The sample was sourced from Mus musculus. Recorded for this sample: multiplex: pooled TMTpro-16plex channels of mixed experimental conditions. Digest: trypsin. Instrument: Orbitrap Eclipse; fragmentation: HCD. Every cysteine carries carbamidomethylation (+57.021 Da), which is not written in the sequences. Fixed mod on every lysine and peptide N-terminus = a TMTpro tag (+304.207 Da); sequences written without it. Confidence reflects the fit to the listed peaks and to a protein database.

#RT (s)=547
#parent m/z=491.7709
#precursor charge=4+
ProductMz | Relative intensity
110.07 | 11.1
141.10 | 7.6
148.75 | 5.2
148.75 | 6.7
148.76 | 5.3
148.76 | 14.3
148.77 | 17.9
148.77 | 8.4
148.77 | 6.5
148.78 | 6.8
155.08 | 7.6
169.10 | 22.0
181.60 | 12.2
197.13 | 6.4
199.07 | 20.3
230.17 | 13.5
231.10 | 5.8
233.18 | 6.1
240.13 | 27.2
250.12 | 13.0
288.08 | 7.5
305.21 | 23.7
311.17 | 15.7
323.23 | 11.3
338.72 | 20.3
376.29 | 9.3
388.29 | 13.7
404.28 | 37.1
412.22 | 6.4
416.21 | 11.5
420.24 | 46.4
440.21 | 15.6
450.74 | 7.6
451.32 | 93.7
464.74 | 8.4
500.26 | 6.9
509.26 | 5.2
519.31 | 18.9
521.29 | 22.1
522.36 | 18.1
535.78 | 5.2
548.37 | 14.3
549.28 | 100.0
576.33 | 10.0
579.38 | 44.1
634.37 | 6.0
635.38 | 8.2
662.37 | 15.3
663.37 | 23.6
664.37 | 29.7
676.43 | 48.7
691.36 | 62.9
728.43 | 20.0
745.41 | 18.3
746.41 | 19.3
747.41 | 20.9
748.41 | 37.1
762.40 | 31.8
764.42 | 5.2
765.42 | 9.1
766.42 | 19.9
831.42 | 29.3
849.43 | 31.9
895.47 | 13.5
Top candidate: VN[Deamidated]GDASPAAAEPGAK - very high, 99%
Mods: deamidation on N2
Molecular formula: C72[13C]14H140N18[15N]4O29
Calculated monoisotopic mass: 1963.0508 Da
Error: +1.9 ppm
Intensity explained: 44%
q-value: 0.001
Protein: Myristoylated alanine-rich C-kinase substrate (Marcks, P26645)
Species: Mus musculus
Measured neutral mass: 1963.054 Da
Peak labels: y(1) at 451.32, b(4) at 691.36, y(4) at 676.43, y(3) at 579.38, b(1) at 404.28, b(6) at 849.43, b(5) at 762.40, b(6)-H2O at 831.42, PAA internal at 240.13, cleaved tag at 305.21, y(4)++ at 338.72, b(2) at 519.31, y(2) at 522.36, PAAA internal at 311.17, PAAAE internal at 440.21, b(3) at 576.33, a(1) at 376.29, N[Deamidated]GD internal at 288.08